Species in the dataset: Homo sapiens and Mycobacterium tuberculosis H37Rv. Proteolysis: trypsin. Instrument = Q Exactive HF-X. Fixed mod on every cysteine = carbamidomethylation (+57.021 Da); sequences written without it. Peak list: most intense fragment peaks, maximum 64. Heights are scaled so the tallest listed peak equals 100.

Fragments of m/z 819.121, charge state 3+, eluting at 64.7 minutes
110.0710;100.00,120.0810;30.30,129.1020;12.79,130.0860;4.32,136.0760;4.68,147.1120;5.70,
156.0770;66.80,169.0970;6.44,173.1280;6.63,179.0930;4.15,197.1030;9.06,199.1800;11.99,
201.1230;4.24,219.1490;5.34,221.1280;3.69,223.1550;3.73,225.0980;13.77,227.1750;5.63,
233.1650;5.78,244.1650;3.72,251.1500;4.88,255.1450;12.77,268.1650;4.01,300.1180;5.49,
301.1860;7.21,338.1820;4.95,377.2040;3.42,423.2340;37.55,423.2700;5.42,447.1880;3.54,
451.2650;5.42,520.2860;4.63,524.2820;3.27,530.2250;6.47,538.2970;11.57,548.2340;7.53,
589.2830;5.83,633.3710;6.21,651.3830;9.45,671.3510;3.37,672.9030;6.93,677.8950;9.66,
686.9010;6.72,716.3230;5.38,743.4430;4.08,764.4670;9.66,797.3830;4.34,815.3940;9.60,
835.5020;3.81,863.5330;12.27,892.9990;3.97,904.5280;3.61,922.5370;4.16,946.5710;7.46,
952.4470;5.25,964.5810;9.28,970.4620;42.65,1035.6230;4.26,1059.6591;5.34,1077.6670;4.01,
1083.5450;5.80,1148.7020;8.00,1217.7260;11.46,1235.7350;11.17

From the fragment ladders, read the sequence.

Precursor (3+) at m/z 819.121: neutral mass 2454.341 Da.

Here is the y series, read from the C-terminus and starting from water plus a proton (19.018):
y1 156.0770: +137.0592 = H
y2 255.1450: +99.0680 = V
y4 423.2340: +168.0890 = maybe A + P; order not shown
y5 524.2820: +101.0480 = T
y6 671.3510: +147.0690 = F
y? 970.4620: +299.1110 = a gap of unknown composition
y? 1083.5450: +113.0830 = L/I
From the final y ion to the whole peptide (MH+): 1371.80 = a gap of unknown composition

Here is the b series, read from the N-terminus and starting from a proton (1.007):
b2 227.1750: +226.1677 = tentatively L/I + L/I
b4 451.2650: +224.0900 = maybe H + S; order not shown
b5 538.2970: +87.0320 = S
b6 651.3830: +113.0860 = L/I
b7 764.4670: +113.0840 = L/I
b8 863.5330: +99.0660 = V
b9 964.5810: +101.0480 = T
b10 1077.6670: +113.0860 = L/I
b11 1148.7020: +71.0350 = A
b12 1235.7350: +87.0330 = S

From b 1235.7350, y 1083.5450 and the neutral mass: 137.08 = H

These singly charged ions give only part of the sequence: <226.1677><224.0900>SLLVTLASHL<299.1110>FT<168.0890>VH. I and L are not distinguished.

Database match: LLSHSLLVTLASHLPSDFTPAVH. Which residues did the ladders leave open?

LL accounts for the 226.1677 gap (calc. 226.168).
SH accounts for the 224.0900 gap (calc. 224.091).
PSD accounts for the 299.1110 gap (calc. 299.112).
PA accounts for the 168.0890 gap (calc. 168.090).
Peptide mass: 2454.327 Da (calculated).

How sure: 0.99
Assigned peaks: {"y1": 156.0770, "y2": 255.1450, "y4": 423.2340, "y5": 524.2820, "y6": 671.3510, "y9": 970.4620, "y10": 1083.5450, "b2": 227.1750, "b4": 451.2650, "b5": 538.2970, "b6": 651.3830, "b7": 764.4670, "b8": 863.5330, "b9": 964.5810, "b10": 1077.6670, "b11": 1148.7020, "b12": 1235.7350, "b13(2+)": 686.9010, "b14(2+)": 743.4430, "b17(2+)": 892.9990, "y9-H2O": 952.4470, "b5-H2O": 520.2860, "b6-H2O": 633.3710, "b8-H2O(2+)": 423.2700, "b9-H2O": 946.5710, "b10-H2O": 1059.6591, "b12-H2O": 1217.7260, "b13-H2O(2+)": 677.8950, "a2": 199.1800, "internal-PA": 169.0970, "internal-LS-CO": 173.1280, "internal-SH-CO": 197.1030, "internal-LS": 201.1230, "internal-HL-CO": 223.1550, "internal-SH": 225.0980, "internal-HL": 251.1500, "internal-PAV": 268.1650, "internal-PSD": 300.1180, "internal-LSH": 338.1820, "internal-PSDF": 447.1880, "internal-PSDFT": 548.2340, "imm(H)": 110.0710, "imm(F)": 120.0810}